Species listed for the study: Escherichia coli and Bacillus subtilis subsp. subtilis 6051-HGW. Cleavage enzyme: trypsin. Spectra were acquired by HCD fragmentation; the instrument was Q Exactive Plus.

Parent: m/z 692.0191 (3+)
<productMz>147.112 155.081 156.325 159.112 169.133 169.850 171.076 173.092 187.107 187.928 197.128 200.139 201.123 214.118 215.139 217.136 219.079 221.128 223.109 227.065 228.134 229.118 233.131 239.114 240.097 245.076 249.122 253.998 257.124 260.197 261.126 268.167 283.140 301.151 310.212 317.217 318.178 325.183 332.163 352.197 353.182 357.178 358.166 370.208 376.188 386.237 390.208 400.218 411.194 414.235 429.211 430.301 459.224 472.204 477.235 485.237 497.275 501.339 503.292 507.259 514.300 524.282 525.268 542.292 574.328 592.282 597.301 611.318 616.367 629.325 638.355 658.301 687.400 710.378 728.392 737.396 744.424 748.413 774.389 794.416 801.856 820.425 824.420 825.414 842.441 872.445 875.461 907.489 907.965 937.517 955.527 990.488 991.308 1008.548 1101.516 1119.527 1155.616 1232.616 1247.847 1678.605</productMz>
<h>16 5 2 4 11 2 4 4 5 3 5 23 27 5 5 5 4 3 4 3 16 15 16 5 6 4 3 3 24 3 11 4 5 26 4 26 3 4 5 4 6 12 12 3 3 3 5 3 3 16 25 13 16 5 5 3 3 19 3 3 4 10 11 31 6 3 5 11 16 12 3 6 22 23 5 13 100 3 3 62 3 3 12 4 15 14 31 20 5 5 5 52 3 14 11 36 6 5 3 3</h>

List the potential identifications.
ATQQISVNIEDMGADALGIK
Confidence: 0.99

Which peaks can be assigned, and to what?
147.112 → y1
155.081 → b2-H2O
159.112 → y3++
173.092 → b2
187.107 → int. SV
200.139 → int. NI-CO
201.123 → int. IS
214.118 → int. VN
227.065 → int. ED-H2O
228.134 → int. NI
245.076 → int. ED
257.124 → int. QQ
260.197 → y2
283.140 → b3-H2O
301.151 → b3
317.217 → y3
357.178 → int. NIE
370.208 → int. QQI
411.194 → b4-H2O
414.235 → int. ISVN
429.211 → b4
430.301 → y4
472.204 → int. NIED
501.339 → y5
514.300 → a5
524.282 → b5-H2O
525.268 → b5-NH3
542.292 → b5
611.318 → b6-H2O
616.367 → y6
629.325 → b6
687.400 → y7
710.378 → b7-H2O
728.392 → b7
744.424 → y8
824.420 → b8-H2O
825.414 → b8-NH3
842.441 → b8
875.461 → y9
937.517 → b9-H2O
955.527 → b9
990.488 → y10
1101.516 → y11-H2O
1119.527 → y11
1232.616 → y12

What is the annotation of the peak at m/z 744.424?
The signal at m/z 744.424 corresponds to y8, namely the last 8 residues (GADALGIK), charge 1+.

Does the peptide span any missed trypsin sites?
Zero missed sites.

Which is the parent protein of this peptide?
Flagellin (hag, P02968, Bacillus subtilis), residues 163 to 182.

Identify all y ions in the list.
y1, y2, y3, y4, y5, y6, y7, y8, y9, y10, y11 and y12.